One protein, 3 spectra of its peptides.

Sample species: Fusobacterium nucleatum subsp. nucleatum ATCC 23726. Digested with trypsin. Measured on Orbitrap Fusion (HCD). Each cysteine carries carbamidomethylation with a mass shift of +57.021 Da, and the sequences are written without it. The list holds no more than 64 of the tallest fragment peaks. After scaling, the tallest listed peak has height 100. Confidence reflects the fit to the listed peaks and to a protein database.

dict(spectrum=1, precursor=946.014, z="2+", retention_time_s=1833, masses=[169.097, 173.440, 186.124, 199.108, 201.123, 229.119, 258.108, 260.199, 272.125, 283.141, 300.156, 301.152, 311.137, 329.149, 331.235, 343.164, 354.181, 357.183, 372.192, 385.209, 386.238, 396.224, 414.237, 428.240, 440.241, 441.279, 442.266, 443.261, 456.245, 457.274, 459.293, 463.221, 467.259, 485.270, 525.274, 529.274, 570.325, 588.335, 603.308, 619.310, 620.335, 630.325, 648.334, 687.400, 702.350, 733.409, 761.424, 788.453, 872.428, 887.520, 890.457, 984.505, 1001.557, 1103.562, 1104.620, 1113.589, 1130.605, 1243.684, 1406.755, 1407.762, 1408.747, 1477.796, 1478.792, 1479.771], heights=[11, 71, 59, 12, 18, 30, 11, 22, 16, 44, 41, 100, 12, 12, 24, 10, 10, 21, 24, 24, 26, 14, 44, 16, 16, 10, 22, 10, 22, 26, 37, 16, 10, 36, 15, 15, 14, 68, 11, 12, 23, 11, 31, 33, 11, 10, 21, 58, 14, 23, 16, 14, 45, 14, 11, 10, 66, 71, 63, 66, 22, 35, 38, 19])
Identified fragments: 301.152 = b3, 1243.684 = y11, 588.335 = y5, 1407.762 = y12 iso1, 1130.605 = y10, 1406.755 = y12, 186.124 = b2, 788.453 = y7, 1001.557 = y9, 414.237 = b4, 283.141 = b3-18, 300.156 = internal DLA, 1478.792 = y13 iso1, 459.293 = y4, 485.270 = b5, 1477.796 = y13, 687.400 = y6, 648.334 = b6, 229.119 = internal DL, 457.274 = a5, 386.238 = a4, 331.235 = y3, 887.520 = y8, 260.199 = y2, 442.266 = y4-17, 456.245 = internal LENV, 761.424 = b7, 201.123 = internal VT, 890.457 = b8, 463.221 = internal DLAY, 396.224 = b4-18, 1103.562 = b10, 570.325 = y5-18, 630.325 = b6-18, 169.097 = b2-17, 258.108 = internal EQ, 467.259 = b5-18, 343.164 = internal ENV, 1113.589 = y10-17, 441.279 = y4-18
Matches: {"GKDLAYLENVTVEQALK": 0.99}

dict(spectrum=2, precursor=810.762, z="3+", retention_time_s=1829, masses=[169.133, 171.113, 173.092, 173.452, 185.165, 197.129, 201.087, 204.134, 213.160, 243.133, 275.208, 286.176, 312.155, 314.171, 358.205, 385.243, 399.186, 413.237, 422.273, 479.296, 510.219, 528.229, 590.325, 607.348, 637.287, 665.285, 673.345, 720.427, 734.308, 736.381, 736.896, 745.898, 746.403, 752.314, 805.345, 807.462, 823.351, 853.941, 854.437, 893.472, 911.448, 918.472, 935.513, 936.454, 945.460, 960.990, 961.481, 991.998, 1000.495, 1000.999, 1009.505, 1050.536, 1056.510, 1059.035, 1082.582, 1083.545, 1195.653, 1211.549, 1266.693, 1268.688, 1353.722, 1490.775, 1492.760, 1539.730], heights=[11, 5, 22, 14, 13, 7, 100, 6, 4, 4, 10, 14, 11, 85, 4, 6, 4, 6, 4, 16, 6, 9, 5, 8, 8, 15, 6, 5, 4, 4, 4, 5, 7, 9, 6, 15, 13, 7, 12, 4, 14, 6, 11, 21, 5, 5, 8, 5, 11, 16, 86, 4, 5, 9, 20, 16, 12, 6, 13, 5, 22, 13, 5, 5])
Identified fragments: 201.087 = b2, 1009.505 = y18(2+), 314.171 = b3, 1353.722 = y12, 173.092 = a2, 1082.582 = y9, 1000.999 = y18-17(2+), 479.296 = y4, 807.462 = y7, 665.285 = internal PVDSEH, 911.448 = y16(2+), 286.176 = a3, 1490.775 = y13, 1266.693 = y11, 1195.653 = y10, 854.437 = y15(2+) iso1, 1000.495 = y18-18(2+), 935.513 = y8, 275.208 = y2, 1059.035 = y19(2+), 607.348 = y5, 853.941 = y15(2+), 746.403 = y13(2+) iso1, 413.237 = b4, 960.990 = y17(2+), 745.898 = y13(2+), 590.325 = y5-17, 720.427 = y6, 1050.536 = y19-17(2+), 736.896 = y13-18(2+), 422.273 = y3
Matches: {"AEIVPVDSEHSALFQSLQGFKK": 0.99}

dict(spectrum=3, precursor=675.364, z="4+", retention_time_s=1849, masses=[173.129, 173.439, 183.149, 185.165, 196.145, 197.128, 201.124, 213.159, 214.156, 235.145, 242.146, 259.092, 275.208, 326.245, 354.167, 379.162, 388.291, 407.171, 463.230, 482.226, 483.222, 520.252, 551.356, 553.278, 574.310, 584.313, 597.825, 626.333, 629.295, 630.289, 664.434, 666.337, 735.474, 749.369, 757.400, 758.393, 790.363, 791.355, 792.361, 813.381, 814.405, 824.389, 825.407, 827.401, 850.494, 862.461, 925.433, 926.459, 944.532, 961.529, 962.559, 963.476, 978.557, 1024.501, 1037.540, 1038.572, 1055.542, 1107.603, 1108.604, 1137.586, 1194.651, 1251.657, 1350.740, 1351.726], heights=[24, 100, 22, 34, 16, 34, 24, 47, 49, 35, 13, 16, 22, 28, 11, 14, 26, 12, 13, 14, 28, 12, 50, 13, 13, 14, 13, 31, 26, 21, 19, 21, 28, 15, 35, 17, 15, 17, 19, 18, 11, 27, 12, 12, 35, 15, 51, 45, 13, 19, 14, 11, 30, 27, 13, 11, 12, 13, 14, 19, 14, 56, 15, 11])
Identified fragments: 1251.657 = y11, 551.356 = y4, 214.156 = a2, 850.494 = y7, 757.400 = y13(2+), 626.333 = y11(2+), 978.557 = y8, 735.474 = y6, 388.291 = y3, 629.295 = b5-18, 275.208 = y2, 666.337 = b11-17(2+), 961.529 = y8-17, 664.434 = y5, 1350.740 = y12, 1108.604 = y9 iso1, 584.313 = b10-18(2+), 482.226 = b4-18, 1194.651 = y10, 1107.603 = y9, 597.825 = y10(2+), 242.146 = b2, 1055.542 = b9-17, 354.167 = b3-17
Matches: {"QIEEFKPISIYVGSEQDAIYLKK": 0.99}

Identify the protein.
1-deoxy-D-xylulose 5-phosphate reductoisomerase (dxr, Q8R622).

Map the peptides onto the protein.
QIEEFKPISIYVGSEQDAIYLKK (45-67), AEIVPVDSEHSALFQSLQGFKK (142-163), GKDLAYLENVTVEQALK (180-196).

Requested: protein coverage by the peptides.
62 of 387 residues (16%).